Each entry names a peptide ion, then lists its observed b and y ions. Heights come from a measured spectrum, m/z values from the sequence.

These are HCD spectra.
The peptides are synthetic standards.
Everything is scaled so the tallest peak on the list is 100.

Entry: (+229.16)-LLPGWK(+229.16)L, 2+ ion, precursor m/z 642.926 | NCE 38
  m/z 132.102: 1 <y1>
  m/z 343.254: 84 <b1>
  m/z 415.260: 3 <y5^2>
  m/z 456.338: 64 <b2>
  m/z 471.802: 4 <y6^2>
  m/z 489.360: 13 <y2>
  m/z 577.379: 7 <b6^2>
  m/z 610.413: 3 <b4>
  m/z 675.439: 8 <y3>
  m/z 732.461: 11 <y4>
  m/z 796.492: 4 <b5>
  m/z 829.513: 100 <y5>
  m/z 942.597: 26 <y6>

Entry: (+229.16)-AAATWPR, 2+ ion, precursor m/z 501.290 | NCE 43
  m/z 175.119: 91 <y1>
  m/z 272.172: 47 <y2>
  m/z 301.207: 29 <b1>
  m/z 372.244: 38 <b2>
  m/z 443.282: 77 <b3>
  m/z 458.251: 9 <y3>
  m/z 544.329: 100 <b4>
  m/z 559.299: 7 <y4>
  m/z 630.336: 8 <y5>
  m/z 701.373: 18 <y6>
  m/z 730.409: 10 <b5>

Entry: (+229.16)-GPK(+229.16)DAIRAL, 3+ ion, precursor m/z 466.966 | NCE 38
  m/z 132.102: 10 <y1>
  m/z 203.139: 9 <y2>
  m/z 287.192: 10 <b1>
  m/z 359.240: 4 <y3>
  m/z 371.255: 7 <b3^2>
  m/z 428.768: 100 <b4^2>
  m/z 464.287: 69 <b5^2>
  m/z 472.324: 3 <y4>
  m/z 508.327: 2 <y7^2>
  m/z 520.829: 29 <b6^2>
  m/z 543.361: 45 <y5>
  m/z 556.853: 13 <y8^2>
  m/z 658.388: 4 <y6>

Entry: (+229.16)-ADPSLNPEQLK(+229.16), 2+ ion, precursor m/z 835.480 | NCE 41
  m/z 301.207: 20 <b1>
  m/z 376.276: 26 <y1>
  m/z 416.234: 100 <b2>
  m/z 489.360: 14 <y2>
  m/z 513.287: 3 <b3>
  m/z 600.319: 13 <b4>
  m/z 617.418: 11 <y3>
  m/z 713.403: 8 <b5>
  m/z 746.461: 3 <y4>
  m/z 827.446: 15 <b6>
  m/z 843.514: 24 <y5>
  m/z 957.557: 4 <y6>
  m/z 1053.541: 2 <b8>
  m/z 1181.600: 2 <b9>
  m/z 1254.725: 4 <y9>

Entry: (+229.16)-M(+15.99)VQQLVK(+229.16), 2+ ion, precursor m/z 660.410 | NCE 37
  m/z 376.276: 100 <y1>
  m/z 377.206: 33 <b1>
  m/z 475.344: 46 <y2>
  m/z 476.274: 11 <b2>
  m/z 588.428: 38 <y3>
  m/z 604.333: 11 <b3>
  m/z 716.487: 34 <y4>
  m/z 732.391: 9 <b4>
  m/z 844.545: 34 <y5>
  m/z 943.614: 29 <y6>

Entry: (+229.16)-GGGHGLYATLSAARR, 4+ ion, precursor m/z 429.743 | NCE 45
  m/z 175.119: 34 <y1>
  m/z 237.151: 2 <y4^2>
  m/z 269.650: 50 <b4^2>
  m/z 280.667: 3 <y5^2>
  m/z 287.192: 4 <b1>
  m/z 298.161: 37 <b5^2>
  m/z 337.209: 3 <y6^2>
  m/z 344.213: 21 <b2>
  m/z 354.703: 7 <b6^2>
  m/z 387.733: 3 <y7^2>
  m/z 401.235: 100 <b3>
  m/z 423.251: 6 <y8^2>
  m/z 436.235: 2 <b7^2>
  m/z 439.246: 1 <y12^3>
  m/z 473.294: 2 <y4>
  m/z 504.783: 4 <y9^2>
  m/z 538.294: 5 <b4>
  m/z 560.326: 6 <y5>
  m/z 561.325: 2 <y10^2>
  m/z 589.836: 1 <y11^2>
  m/z 595.315: 8 <b5>
  m/z 673.410: 2 <y6>
  m/z 774.458: 1 <y7>
  m/z 845.495: 1 <y8>

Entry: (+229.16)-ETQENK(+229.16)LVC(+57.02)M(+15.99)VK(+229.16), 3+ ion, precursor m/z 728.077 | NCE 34
  m/z 359.213: 57 <b1>
  m/z 376.276: 71 <y1>
  m/z 460.260: 14 <b2>
  m/z 475.344: 43 <y2>
  m/z 594.835: 86 <b6^2>
  m/z 651.377: 100 <b7^2>
  m/z 700.911: 100 <b8^2>
  m/z 717.362: 29 <b4>
  m/z 780.926: 29 <b9^2>
  m/z 782.410: 29 <y4>
  m/z 881.479: 43 <y5>

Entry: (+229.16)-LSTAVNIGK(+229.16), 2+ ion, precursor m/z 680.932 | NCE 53
  m/z 343.254: 100 <b1>
  m/z 376.276: 28 <y1>
  m/z 430.286: 88 <b2>
  m/z 433.297: 61 <y2>
  m/z 531.334: 94 <b3>
  m/z 546.381: 19 <y3>
  m/z 602.371: 77 <b4>
  m/z 660.424: 14 <y4>
  m/z 701.440: 20 <b5>
  m/z 759.493: 4 <y5>
  m/z 815.482: 16 <b6>
  m/z 830.530: 2 <y6>

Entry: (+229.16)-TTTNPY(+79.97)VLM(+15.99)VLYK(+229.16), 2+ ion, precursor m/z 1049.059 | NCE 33
  m/z 331.218: 17 <b1>
  m/z 376.276: 37 <y1>
  m/z 432.266: 14 <b2>
  m/z 533.313: 27 <b3>
  m/z 539.339: 32 <y2>
  m/z 647.356: 100 <b4>
  m/z 652.423: 27 <y3>
  m/z 725.885: 3 <y9^2>
  m/z 751.492: 13 <y4>
  m/z 898.527: 5 <y5>
  m/z 987.439: 4 <b6>
  m/z 1011.611: 6 <y6>
  m/z 1086.507: 12 <b7>
  m/z 1110.679: 3 <y7>
  m/z 1199.591: 8 <b8>
  m/z 1445.695: 3 <b10>
  m/z 1450.762: 22 <y9>
  m/z 1558.779: 4 <b11>
  m/z 1564.805: 4 <y10>

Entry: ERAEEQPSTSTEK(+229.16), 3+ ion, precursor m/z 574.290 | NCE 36
  m/z 372.170: 10 <b6^2>
  m/z 376.276: 48 <y1>
  m/z 486.231: 13 <b4>
  m/z 489.769: 8 <y7^2>
  m/z 505.318: 51 <y2>
  m/z 606.366: 36 <y3>
  m/z 615.273: 43 <b5>
  m/z 693.398: 40 <y4>
  m/z 743.332: 100 <b6>
  m/z 794.446: 27 <y5>
  m/z 881.478: 10 <y6>
  m/z 927.417: 9 <b8>

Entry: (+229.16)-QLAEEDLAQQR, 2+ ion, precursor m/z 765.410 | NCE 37
  m/z 175.119: 78 <y1>
  m/z 303.178: 7 <y2>
  m/z 358.229: 56 <b1>
  m/z 431.236: 4 <y3>
  m/z 471.313: 32 <b2>
  m/z 502.273: 9 <y4>
  m/z 542.350: 25 <b3>
  m/z 615.357: 94 <y5>
  m/z 671.393: 25 <b4>
  m/z 730.384: 17 <y6>
  m/z 800.435: 16 <b5>
  m/z 859.427: 16 <y7>
  m/z 915.462: 100 <b6>
  m/z 988.469: 15 <y8>
  m/z 1028.546: 25 <b7>
  m/z 1059.506: 36 <y9>
  m/z 1099.583: 23 <b8>
  m/z 1172.591: 37 <y10>
  m/z 1355.700: 69 <b10>